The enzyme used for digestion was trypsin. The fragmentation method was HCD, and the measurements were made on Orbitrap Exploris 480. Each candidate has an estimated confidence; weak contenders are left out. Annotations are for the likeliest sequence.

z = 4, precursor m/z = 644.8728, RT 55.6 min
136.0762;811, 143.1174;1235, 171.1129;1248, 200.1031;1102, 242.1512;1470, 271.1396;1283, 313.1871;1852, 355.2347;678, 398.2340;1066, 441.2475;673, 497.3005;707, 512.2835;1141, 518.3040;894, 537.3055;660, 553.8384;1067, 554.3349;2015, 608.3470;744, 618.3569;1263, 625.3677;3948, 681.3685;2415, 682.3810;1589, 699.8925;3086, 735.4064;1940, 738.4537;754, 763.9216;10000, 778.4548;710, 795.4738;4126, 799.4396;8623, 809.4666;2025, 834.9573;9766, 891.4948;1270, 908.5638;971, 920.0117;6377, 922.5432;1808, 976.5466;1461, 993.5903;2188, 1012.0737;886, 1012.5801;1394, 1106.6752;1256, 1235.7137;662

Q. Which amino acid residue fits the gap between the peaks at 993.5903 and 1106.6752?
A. With a residue mass of 113.0841, leucine or isoleucine (L/I) matches the gap of 113.0849.

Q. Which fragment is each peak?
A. y4 (518.3040); y5 (681.3685); y6 (809.4666); y7 (922.5432); y8 (993.5903); y8^2+ (497.3005); y9 (1106.6752); y9^2+ (553.8384); y10 (1235.7137); y10^2+ (618.3569); y11^2+ (699.8925); y12^2+ (735.4064); y13^2+ (763.9216); y14^2+ (799.4396); y15^2+ (834.9573); y16^2+ (891.4948); y17^2+ (920.0117); y18^2+ (976.5466); y19^2+ (1012.0737); b2 (171.1129); b4 (355.2347); b6 (554.3349); b7 (625.3677); b8 (738.4537); b9 (795.4738); b10 (908.5638); b6-17 (537.3055); b7-17 (608.3470); b9-17 (778.4548); a2 (143.1174); int. AQ (200.1031); int. GIA (242.1512); int. AAQ (271.1396); int. QAL (313.1871); Y immonium (136.0762); y19^2+ isotope (1012.5801)

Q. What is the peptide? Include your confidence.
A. IGIAAQALGIAAGAYELALKYSKQR (0.99)

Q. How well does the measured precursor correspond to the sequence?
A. Theory gives m/z 644.8694; the error is then +5.2 ppm.

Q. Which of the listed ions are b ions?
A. b2, b4, b6, b7, b8, b9 and b10.

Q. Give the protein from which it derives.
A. Cyclohex-1-ene-1-carbonyl-CoA dehydrogenase (Celly_2036, F0RDU7, Cellulophaga lytica), residues 244 to 268.